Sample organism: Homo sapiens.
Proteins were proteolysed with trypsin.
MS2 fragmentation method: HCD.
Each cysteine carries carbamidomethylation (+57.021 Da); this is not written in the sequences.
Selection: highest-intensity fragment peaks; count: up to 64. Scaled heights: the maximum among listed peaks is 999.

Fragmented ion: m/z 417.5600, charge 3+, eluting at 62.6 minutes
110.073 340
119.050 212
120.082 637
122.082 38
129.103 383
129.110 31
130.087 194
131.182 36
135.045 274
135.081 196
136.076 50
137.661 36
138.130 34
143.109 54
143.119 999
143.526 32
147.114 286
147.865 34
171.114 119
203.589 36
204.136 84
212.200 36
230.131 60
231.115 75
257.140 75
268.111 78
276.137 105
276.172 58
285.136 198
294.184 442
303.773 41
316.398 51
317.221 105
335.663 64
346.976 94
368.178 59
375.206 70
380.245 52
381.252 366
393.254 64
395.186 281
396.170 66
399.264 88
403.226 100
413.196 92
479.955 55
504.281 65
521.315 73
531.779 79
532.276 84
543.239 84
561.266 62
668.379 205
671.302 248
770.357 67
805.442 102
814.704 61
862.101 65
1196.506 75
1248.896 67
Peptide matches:
1) GLQFHFQVFK (fairly confident, 90%)
Modifications: none
Molecular formula: C62H87N15O13
Calculated mass: 1249.6608 Da
Error: -2.1 ppm
Backbone bonds with an ion: 7 of 9
Protein: Histone-lysine N-methyltransferase SETMAR (SETMAR, Q53H47)
Protein positions: 136-145
Order not shown by the fragments: G1-L2, Q3-F4
Ion assignments: 110.07 = imm(H); 120.08 = imm(F); 129.10 = y1-H2O; 130.09 = y1-NH3; 143.12 = a2; 147.11 = y1; 171.11 = b2; 257.14 = internal FH-CO; 276.14 = internal QF; 276.17 = y2-H2O; 285.14 = internal FH; 294.18 = y2; 375.21 = internal FQV; 393.25 = y3; 403.23 = y6^2; 413.20 = internal QFH; 504.28 = y4-NH3; 521.32 = y4; 532.28 = y8-NH3^2; 668.38 = y5; 805.44 = y6